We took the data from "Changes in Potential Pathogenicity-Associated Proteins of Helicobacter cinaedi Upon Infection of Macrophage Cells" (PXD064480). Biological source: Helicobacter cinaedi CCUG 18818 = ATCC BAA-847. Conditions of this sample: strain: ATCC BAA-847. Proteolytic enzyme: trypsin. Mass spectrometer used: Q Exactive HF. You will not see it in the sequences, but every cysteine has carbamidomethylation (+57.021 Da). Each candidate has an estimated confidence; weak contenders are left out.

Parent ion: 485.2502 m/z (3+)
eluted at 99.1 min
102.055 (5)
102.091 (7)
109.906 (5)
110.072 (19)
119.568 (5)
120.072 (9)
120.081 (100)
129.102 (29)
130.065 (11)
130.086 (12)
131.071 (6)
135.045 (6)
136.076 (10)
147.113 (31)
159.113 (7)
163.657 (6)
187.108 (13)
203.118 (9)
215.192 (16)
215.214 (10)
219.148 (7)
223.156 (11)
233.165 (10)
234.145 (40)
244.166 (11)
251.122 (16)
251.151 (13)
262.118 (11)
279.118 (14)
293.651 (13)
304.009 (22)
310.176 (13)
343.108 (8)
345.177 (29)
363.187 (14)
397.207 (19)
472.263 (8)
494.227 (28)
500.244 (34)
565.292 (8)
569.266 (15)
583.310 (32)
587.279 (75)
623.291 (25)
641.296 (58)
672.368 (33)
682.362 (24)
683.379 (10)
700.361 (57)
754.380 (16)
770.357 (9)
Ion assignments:
ion	m/z
y1	147.113
y2	234.145
y3	363.187
y4	494.227
y5	641.296
y6	754.380
b4	500.244
b5	587.279
b6	700.361
y1-18	129.102
y1-17	130.086
y3-18	345.177
y5-18	623.291
b5-18	569.266
a6	672.368
int. FM-28	251.122
int. FM	279.118
imm E	102.055
imm F	120.081
Likeliest peptide: DRLDSIIFMESK, probability 99%
Molecular formula: C63H104N16O21S
Calculated mass: 1452.7283 Da
Precursor mass error: +0.3 ppm
Backbone bonds with an ion: 8 of 11
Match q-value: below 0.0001
Residues whose order the peaks leave open: D1-D4